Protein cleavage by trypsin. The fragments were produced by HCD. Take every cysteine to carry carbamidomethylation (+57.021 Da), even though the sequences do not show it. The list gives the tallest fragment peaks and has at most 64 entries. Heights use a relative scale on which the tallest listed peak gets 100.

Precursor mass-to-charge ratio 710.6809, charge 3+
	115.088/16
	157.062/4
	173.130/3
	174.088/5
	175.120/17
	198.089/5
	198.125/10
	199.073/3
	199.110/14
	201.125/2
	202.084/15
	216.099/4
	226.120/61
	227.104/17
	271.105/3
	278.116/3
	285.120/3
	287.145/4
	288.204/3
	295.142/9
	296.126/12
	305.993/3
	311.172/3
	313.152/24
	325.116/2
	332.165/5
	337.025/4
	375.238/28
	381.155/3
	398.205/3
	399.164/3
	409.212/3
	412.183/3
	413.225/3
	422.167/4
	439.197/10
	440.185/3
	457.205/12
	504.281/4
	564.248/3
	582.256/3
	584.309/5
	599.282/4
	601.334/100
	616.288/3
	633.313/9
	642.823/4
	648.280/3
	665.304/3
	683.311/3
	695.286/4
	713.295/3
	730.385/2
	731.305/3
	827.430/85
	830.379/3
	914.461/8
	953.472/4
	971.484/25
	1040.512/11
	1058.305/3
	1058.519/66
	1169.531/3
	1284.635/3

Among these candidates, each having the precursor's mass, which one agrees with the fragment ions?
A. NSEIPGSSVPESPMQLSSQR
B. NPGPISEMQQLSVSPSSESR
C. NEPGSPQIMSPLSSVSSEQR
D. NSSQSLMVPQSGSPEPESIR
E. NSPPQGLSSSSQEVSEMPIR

D, i.e. NSSQSLMVPQSGSPEPESIR. Totals of matched b and y ions: 2 for A, 1 for B, 2 for C, 11 for D and 3 for E.

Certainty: 0.99
Marked peaks:
  175.120 y1
  288.204 y2
  375.238 y3
  504.281 y4
  601.334 y5
  730.385 y6
  827.430 y7
  914.461 y8
  971.484 y9
  1058.519 y10
  202.084 b2
  584.309 y5-NH3
  953.472 y9-H2O
  1040.512 y10-H2O
  633.313 y12-H2O²⁺
  271.105 b3-H2O
  399.164 b4-H2O
  599.282 b6-H2O
  731.305 b7-NH3
  830.379 b8-NH3
  174.088 a2
  173.130 int SL-CO
  198.089 int SQ-H2O
  198.125 int PQ-CO
  199.110 int PE-CO
  201.125 int SL
  216.099 int SQ
  226.120 int PQ
  227.104 int PE
  295.142 int PQS-H2O
  313.152 int PQS
  332.165 int SLM
  457.205 int PQSGS